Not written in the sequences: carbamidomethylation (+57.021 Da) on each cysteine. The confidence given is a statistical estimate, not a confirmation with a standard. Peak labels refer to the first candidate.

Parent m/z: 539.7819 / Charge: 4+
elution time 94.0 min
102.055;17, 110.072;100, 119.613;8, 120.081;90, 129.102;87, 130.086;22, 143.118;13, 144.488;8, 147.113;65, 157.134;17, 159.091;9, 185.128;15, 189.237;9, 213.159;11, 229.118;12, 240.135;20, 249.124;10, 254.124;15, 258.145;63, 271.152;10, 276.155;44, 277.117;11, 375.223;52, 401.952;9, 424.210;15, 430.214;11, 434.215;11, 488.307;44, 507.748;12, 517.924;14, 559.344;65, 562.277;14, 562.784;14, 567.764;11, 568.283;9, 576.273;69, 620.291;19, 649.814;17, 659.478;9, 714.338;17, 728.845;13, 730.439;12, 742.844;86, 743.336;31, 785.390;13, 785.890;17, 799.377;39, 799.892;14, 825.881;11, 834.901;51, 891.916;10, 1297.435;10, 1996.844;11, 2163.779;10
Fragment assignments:
y1 147.113
y2 276.155
y3 375.223
y4 488.307
y5 559.344
b2 271.152
b3 434.215
b4 620.291
b7²⁺ 507.748
b8²⁺ 576.273
b9²⁺ 649.814
b10²⁺ 714.338
b11²⁺ 742.844
b12²⁺ 799.377
b13²⁺ 834.901
y1-H2O 129.102
y1-NH3 130.086
y2-H2O 258.145
b2-NH3 254.124
b6-H2O²⁺ 430.214
b8-NH3²⁺ 567.764
internal-IA-CO 157.134
internal-IA 185.128
internal-LV 213.159
internal-VE 229.118
internal-FE-CO 249.124
internal-FE 277.117
immonium E 102.055
immonium H 110.072
immonium F 120.081
immonium W 159.091
Best hit: NRYWKEHHFEGIALVEK (very strong, 99%)
Modifications: none
Calculated mass: 2155.0963 Da
Error: +1.0 ppm
Explained intensity: 79%
Backbone bonds with an ion: 13 of 16
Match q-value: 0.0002
Species: Homo sapiens
Neutral mass: 2155.098 Da

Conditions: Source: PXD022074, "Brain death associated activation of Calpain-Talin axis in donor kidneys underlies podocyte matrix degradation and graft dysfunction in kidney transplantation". organism=Homo sapiens. Recorded for this sample: run type: fraction series; material: kidney cortex biopsy, pooled; fraction: gel slice 16. The proteins had been digested by trypsin. Mass spectrometer: Q Exactive HF.